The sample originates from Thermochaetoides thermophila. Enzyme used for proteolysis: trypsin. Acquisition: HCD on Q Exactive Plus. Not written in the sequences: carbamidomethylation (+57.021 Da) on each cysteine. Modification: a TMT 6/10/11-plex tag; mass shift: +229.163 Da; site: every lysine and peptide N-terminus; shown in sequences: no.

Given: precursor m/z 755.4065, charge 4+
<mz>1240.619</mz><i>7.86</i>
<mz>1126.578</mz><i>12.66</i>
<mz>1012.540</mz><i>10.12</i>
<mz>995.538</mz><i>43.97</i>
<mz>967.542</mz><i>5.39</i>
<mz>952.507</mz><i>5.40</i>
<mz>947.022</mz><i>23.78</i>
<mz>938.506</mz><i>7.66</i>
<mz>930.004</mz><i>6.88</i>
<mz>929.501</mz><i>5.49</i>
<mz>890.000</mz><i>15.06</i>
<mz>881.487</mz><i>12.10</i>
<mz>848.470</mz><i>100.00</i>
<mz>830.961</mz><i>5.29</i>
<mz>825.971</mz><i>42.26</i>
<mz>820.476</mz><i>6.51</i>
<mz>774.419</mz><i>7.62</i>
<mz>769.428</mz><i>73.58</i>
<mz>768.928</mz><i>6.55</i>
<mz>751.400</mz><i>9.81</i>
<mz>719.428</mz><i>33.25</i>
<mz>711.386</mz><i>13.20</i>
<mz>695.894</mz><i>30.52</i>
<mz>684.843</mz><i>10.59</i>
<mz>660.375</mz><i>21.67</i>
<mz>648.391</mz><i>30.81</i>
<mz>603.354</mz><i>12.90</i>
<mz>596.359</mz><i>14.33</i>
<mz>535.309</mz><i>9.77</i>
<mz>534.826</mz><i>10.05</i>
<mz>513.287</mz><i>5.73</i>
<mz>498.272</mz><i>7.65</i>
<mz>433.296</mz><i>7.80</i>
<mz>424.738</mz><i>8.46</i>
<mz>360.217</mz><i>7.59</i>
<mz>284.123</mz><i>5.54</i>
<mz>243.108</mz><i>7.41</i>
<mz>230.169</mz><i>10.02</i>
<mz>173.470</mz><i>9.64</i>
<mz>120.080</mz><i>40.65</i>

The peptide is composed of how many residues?
The peptide has 20 residues.

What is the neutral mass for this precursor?
In daltons, 3017.597, from (m/z − 1.00728) × 4.

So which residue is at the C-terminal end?
Lysine, i.e. K.

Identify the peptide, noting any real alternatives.
GFTLAEFMNQLFANHKDYGK
Confidence: high, 99%

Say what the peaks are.
y2	433.30
y3	596.36
y4	711.39
y5^2+	534.83
y6^2+	603.35
y7^2+	660.38
y8^2+	695.89
y9^2+	769.43
y9^3+	513.29
y10^2+	825.97
y11^2+	890.00
y12^2+	947.02
y13^2+	1012.54
b3	535.31
b4	648.39
b5	719.43
b6	848.47
b7	995.54
b8	1126.58
b9	1240.62
y11-NH3^2+	881.49
y12-NH3^2+	938.51
a6	820.48
a7	967.54
int NQ	243.11
imm. F	120.08
tag ion	230.17

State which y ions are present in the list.
y2, y3, y4, y5, y6, y7, y8, y9, y10, y11, y12 and y13.

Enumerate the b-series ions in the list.
b3, b4, b5, b6, b7, b8 and b9.

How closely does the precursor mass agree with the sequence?
With a calculated m/z of 755.4083, the error comes to -2.4 ppm.